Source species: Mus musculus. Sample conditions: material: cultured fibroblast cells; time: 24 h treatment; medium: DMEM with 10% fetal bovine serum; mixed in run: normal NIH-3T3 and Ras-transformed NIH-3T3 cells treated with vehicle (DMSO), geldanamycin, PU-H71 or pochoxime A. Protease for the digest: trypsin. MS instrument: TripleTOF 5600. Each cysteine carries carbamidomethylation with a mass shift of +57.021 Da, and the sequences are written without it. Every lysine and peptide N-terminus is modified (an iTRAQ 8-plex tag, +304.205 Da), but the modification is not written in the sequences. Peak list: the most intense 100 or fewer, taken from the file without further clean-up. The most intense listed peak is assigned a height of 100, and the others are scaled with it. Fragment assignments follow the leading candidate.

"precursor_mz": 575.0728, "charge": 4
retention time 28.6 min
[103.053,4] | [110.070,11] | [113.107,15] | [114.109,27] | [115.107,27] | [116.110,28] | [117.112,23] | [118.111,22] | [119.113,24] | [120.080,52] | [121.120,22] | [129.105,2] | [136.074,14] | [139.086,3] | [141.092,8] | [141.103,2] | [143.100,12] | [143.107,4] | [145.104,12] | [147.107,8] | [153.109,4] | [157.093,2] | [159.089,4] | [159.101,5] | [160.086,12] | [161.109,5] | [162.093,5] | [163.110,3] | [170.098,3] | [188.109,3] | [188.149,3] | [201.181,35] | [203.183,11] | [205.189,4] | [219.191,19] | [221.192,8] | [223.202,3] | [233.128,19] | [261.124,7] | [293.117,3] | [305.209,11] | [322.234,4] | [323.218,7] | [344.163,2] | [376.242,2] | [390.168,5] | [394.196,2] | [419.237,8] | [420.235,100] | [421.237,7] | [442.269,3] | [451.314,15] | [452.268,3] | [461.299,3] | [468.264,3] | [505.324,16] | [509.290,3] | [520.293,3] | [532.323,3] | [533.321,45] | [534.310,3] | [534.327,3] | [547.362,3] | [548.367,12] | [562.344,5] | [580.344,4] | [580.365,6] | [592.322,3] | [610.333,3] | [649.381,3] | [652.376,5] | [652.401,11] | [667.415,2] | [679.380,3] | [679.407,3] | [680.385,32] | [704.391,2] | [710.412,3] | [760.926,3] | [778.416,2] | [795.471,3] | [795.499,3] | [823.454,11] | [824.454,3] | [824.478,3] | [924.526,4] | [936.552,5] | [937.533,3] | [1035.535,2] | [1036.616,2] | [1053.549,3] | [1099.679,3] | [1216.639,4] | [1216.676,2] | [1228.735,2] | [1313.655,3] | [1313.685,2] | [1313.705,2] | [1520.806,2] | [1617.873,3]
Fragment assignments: reporter at 113.107, reporter at 114.109, reporter at 115.107, reporter at 116.110, reporter at 117.112, reporter at 118.111, reporter at 119.113, reporter at 121.120, Y immonium at 136.074, whole tag at 305.209, b_1 at 420.235, b_1 isotope at 421.237, y_1 at 451.314, a_2 at 505.324, b_2 at 533.321, b_2 isotope at 534.327, y_2-H2O at 562.344, y_2 at 580.365, a_3 at 652.401, y_6 2+ at 679.380, b_3 at 680.385, y_7 2+ at 760.926, EESK internal at 778.416, y_4 at 1099.679, y_5 at 1228.735, y_7 at 1520.806, y_8 at 1617.873
Sequences that fit:
1) DLFPYEESKEK [99%]
Chemical formula: C84[13C]21H165N22[15N]3O31
Calculated monoisotopic mass: 2296.2719 Da
Intensity explained: 52%
Cleavages seen: 9 of 10
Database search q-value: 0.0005
Protein match: Hepatoma-derived growth factor (Hdgf, P51859)
Observed mass: 2296.262 Da
Stretches of unproven order: S8-K9